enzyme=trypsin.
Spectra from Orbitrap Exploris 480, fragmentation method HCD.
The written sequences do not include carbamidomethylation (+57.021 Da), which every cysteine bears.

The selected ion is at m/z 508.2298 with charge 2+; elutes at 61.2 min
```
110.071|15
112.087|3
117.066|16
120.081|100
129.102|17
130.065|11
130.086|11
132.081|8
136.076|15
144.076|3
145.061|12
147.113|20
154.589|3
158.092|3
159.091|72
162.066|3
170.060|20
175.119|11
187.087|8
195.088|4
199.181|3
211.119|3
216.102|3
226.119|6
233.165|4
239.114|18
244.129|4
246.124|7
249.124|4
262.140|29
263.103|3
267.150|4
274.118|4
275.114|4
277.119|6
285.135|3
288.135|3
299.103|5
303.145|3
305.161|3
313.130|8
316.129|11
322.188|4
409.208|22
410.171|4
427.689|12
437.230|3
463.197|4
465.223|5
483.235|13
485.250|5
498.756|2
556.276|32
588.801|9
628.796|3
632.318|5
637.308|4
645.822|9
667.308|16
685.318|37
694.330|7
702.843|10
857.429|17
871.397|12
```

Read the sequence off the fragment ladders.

At charge 2+, a precursor m/z of 508.2298 gives a neutral mass of 1014.445 Da.

y fragments, read from the C-terminus, starting with one water and one proton (19.018):
y1 147.113: +128.095 = K
y2 262.140: +115.027 = D
y3 409.208: +147.068 = F
y4 556.276: +147.068 = F
y5 685.318: +129.042 = E
y6 871.397: +186.079 = W
Between the last y ion and the whole peptide (MH+): 144.06 = maybe G + S; order not shown

What the steps support is [144.06]WEFFDK; they leave the rest open.

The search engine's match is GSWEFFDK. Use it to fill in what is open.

- GS: calculated 144.053, observed 144.06
Its calculated mass is 1014.445 Da, and the precursor gives 1014.445.

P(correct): 99%
Annotated peaks:
mz,ion
117.07,a2
120.08,imm(F)
129.10,y1-H2O
130.09,y1-NH3
145.06,b2
147.11,y1
159.09,imm(W)
244.13,y2-H2O
246.12,internal SW-CO
249.12,internal EF-CO
262.14,y2
263.10,internal FD
274.12,internal SW
277.12,internal EF
288.14,internal WE-CO
303.15,a3
313.13,b3-H2O
316.13,internal WE
409.21,y3
410.17,internal FFD
427.69,y6-NH3 2+
463.20,internal WEF
556.28,y4
667.31,y5-H2O
685.32,y5
871.40,y6